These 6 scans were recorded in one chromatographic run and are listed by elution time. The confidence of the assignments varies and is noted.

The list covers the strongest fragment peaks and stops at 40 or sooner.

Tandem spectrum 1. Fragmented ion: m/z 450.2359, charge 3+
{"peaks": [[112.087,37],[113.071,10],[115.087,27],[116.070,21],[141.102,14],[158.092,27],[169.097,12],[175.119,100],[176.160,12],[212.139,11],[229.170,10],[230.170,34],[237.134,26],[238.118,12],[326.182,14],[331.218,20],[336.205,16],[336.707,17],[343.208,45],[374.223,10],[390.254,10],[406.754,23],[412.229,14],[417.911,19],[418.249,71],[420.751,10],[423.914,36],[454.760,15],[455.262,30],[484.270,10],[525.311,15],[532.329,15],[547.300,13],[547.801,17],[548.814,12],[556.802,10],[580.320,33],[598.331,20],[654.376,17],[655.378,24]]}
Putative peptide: (+229.16)-TSPRPAS(+79.97)PAR
Reliability: secure
Molecular formula: C51[13C]4H95N17[15N]O19P | Cleavages seen: 5 of 9 | Residues the ladder does not order: P3-R4, P5-S7, P8-A9
Fragment matches:
imm R-NH3 112.087
int. PA-CO 141.102
y1-NH3 158.092
int. PA 169.097
y1 175.119
tag ion 230.170
y3-NH3 326.182
b1 331.218
b4^2 336.205
y3 343.208
a2 390.254
y4-H3PO4 412.229
b2 418.249
b7-H3PO4^2 454.760
y6-H3PO4 580.320
b4-NH3 654.376

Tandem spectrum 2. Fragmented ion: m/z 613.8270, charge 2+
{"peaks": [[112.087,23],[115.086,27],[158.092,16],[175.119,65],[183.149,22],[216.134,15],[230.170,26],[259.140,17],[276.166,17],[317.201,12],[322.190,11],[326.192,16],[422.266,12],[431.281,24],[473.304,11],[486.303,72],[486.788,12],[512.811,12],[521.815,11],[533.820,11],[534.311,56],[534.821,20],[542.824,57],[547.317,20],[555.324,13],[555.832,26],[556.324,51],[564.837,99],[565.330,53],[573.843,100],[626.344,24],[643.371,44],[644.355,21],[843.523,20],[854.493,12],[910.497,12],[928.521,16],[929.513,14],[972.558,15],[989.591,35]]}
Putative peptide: (+229.16)-SRTS(+79.97)PITR
Reliability: secure
Molecular formula: C45[13C]4H89N15[15N]O18P | Cleavages seen: 5 of 7 | Residues the ladder does not order: T3-S4, P5-I6
Fragment matches:
imm R-NH3 112.087
y1-NH3 158.092
y1 175.119
tag ion 230.170
y2-NH3 259.140
y2 276.166
b1 317.201
b4-H3PO4^2 322.190
b2 473.304
y4 486.303
y5-H3PO4 555.324
parent-H3PO4^2 564.837
b4-H3PO4 643.371

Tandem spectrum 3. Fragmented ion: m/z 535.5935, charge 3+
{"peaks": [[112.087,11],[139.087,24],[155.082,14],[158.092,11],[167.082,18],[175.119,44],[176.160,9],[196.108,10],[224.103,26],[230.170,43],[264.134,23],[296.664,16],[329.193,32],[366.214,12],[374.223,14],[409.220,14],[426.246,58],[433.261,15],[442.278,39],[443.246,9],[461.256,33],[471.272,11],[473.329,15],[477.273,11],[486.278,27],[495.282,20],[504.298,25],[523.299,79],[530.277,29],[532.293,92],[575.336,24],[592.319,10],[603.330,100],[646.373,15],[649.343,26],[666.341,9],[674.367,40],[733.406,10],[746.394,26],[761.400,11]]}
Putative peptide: (+229.16)-GSSAAASPGS(+79.97)PPPGR
Reliability: secure
Molecular formula: C61[13C]4H107N19[15N]O25P | Cleavages seen: 10 of 14 | Residues the ladder does not order: G1-S2, P8-S10, P13-G14
Fragment matches:
imm R-NH3 112.087
int. PG 155.082
y1-NH3 158.092
y1 175.119
tag ion 230.170
y6-H3PO4^2 296.664
y3 329.193
b2 374.223
y4-NH3 409.220
y4 426.246
a3 433.261
b3-H2O 443.246
b3 461.256
a4 504.298
y5 523.299
b4 532.293
a5 575.336
y6-H3PO4 592.319
b5 603.330
a6 646.373
y7-H3PO4 649.343
b6 674.367
a7 733.406
y8-H3PO4 746.394
b7 761.400

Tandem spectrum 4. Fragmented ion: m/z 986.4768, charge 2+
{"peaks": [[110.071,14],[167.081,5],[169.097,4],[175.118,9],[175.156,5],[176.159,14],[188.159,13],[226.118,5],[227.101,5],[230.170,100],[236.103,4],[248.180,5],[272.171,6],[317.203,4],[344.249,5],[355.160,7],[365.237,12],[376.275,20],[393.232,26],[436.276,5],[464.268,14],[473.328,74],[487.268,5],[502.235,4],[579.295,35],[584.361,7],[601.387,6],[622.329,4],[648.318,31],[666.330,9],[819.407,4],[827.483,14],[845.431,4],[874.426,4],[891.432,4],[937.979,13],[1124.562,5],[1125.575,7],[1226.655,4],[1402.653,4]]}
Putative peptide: (+229.16)-YADSPGASS(+79.97)PEQPK(+229.16)
Reliability: favoured
Could also be: (+229.16)-YADSPGAS(+79.97)SPEQPK(+229.16) - outside chance; (+229.16)-YADS(+79.97)PGASSPEQPK(+229.16) - outside chance
Fragment matches (top candidate):
int. QP 226.118
int. PE 227.101
tag ion 230.170
int. PEQ 355.160
a1 365.237
y1 376.275
b1 393.232
a2 436.276
b2 464.268
y2 473.328
b3 579.295
y3-NH3 584.361
y3 601.387
b4-H2O 648.318
b4 666.330
y5 827.483
b7 891.432

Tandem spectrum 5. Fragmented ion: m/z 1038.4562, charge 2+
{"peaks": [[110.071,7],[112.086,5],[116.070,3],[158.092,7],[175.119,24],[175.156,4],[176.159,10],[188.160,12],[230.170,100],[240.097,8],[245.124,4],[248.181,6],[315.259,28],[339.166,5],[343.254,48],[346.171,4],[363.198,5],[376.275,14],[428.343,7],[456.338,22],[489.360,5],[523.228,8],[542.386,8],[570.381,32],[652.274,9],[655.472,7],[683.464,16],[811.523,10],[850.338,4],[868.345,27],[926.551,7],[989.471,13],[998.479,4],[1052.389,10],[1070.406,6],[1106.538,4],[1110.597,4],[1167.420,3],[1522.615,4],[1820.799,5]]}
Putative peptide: (+229.16)-LLNLQDS(+79.97)DSEEC(+57.02)TSR
Reliability: probable
Molecular formula: C77[13C]4H136N22[15N]O36PS | Cleavages seen: 11 of 14 | Residues the ladder does not order: S7-D8, S9-E10, T13-S14
Fragment matches:
imm R-NH3 112.086
y1-NH3 158.092
y1 175.119
tag ion 230.170
y2-NH3 245.124
a1 315.259
b1 343.254
y3-NH3 346.171
y3 363.198
a2 428.343
b2 456.338
y4 523.228
a3 542.386
b3 570.381
y5 652.274
a4 655.472
b4 683.464
b5 811.523
y7-H2O 850.338
y7 868.345
b6 926.551
parent-H3PO4^2 989.471
y9-H3PO4 1052.389
b8-H3PO4 1110.597
y10-H3PO4 1167.420
y13-H3PO4 1522.615

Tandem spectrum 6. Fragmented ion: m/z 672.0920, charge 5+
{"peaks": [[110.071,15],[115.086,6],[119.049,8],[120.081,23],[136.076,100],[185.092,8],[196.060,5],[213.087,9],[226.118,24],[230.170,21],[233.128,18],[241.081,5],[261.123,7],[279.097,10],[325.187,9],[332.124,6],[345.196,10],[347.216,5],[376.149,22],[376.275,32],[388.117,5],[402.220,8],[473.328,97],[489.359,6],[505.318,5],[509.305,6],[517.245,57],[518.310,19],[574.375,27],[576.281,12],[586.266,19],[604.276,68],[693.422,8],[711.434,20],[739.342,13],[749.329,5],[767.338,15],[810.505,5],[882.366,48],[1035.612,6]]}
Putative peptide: (+229.16)-DGDSYDPYDFS(+79.97)DTEEEM(+15.99)PQVHTPK(+229.16)
Reliability: uncertain
Could also be: (+229.16)-DGDSYDPYDFSDT(+79.97)EEEM(+15.99)PQVHTPK(+229.16) - outside chance; (+229.16)-DGDSYDPY(+79.97)DFSDTEEEM(+15.99)PQVHTPK(+229.16) - outside chance
Fragment matches (top candidate):
imm H 110.071
imm F 120.081
imm Y 136.076
int. DP-CO 185.092
int. DP 213.087
int. PQ 226.118
tag ion 230.170
int. PY-CO 233.128
int. PY 261.123
int. YD 279.097
int. PQV 325.187
b1 345.196
y4-H2O^2 347.216
int. YDP 376.149
y1 376.275
b2 402.220
y2 473.328
y7-H2O^2 509.305
b3 517.245
y7^2 518.310
y3 574.375
a4 576.281
b4-H2O 586.266
b4 604.276
y4-H2O 693.422
y4 711.434
a5 739.342
b5-H2O 749.329
b5 767.338
y5 810.505
b6 882.366
y7 1035.612

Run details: The material is from Homo sapiens. Proteolysis: trypsin. MS instrument: Q Exactive.